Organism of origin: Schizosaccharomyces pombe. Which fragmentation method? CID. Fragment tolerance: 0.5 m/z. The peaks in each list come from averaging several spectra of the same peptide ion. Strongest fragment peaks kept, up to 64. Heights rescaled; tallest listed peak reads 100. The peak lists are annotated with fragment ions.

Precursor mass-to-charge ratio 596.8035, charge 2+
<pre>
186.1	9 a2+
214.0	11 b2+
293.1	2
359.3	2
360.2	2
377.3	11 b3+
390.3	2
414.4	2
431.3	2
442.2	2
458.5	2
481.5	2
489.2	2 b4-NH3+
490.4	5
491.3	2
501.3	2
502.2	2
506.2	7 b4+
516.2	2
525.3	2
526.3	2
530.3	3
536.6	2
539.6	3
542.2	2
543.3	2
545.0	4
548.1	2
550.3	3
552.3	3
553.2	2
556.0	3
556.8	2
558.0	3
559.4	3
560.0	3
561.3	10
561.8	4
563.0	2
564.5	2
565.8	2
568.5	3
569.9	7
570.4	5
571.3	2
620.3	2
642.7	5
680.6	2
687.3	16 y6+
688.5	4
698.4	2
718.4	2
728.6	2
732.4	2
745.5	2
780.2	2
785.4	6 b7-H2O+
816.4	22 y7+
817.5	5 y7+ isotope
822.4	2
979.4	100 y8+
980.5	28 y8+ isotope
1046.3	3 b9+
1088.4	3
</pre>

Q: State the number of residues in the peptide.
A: 10 amino acid residues.

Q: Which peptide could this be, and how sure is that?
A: NVYEVPTGWK
Conf.: 99%

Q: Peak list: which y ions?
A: y6, y7 and y8.